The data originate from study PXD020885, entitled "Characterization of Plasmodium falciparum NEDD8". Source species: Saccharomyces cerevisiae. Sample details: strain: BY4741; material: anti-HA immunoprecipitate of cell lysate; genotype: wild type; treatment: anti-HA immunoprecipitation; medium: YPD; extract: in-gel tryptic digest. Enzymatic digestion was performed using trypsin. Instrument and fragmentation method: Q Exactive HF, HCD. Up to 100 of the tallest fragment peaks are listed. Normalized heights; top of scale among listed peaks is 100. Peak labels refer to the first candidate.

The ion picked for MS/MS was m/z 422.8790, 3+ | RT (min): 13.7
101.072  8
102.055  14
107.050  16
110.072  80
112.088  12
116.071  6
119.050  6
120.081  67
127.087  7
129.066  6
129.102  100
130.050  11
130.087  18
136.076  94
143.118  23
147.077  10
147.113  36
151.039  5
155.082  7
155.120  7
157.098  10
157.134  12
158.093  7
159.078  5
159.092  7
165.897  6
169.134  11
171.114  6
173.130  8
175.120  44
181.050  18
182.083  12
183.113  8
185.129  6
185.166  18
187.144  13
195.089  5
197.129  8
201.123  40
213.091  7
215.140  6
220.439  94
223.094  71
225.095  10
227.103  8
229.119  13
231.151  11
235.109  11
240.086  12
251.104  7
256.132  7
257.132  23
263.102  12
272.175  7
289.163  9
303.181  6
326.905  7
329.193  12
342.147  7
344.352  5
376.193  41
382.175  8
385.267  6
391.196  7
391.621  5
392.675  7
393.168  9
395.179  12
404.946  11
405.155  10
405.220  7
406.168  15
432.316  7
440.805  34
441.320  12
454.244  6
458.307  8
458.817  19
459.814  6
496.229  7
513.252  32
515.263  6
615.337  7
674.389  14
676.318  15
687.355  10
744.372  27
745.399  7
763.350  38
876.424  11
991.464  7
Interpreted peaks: 175.120 -> y1 +R, 289.163 -> y2 +N, 376.193 -> y3 +S, 513.252 -> y4 +H, 257.132 -> y4++, 676.318 -> y5 +Y, 763.350 -> y6 +S, 382.175 -> y6++, 876.424 -> y7 +I, 991.464 -> y8 +D, 496.229 -> y8++, 391.196 -> b3 +KFD, 158.093 -> y1-NH3, 110.072 -> imm. H, 112.088 -> imm. R-NH3, 120.081 -> imm. F, 136.076 -> imm. Y
Hits:
* KFDISYHSNR - 99%
Modifications: none | Theoretical neutral mass: 1265.6153 Da | Mass error: -0.1 ppm | Explained intensity: 33% | Cleavages seen: 8 of 9 | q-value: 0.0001 | From protein: Protein PDC2 (PDC2, P32896) | Species: Saccharomyces cerevisiae | Order taken from the database: K1-F2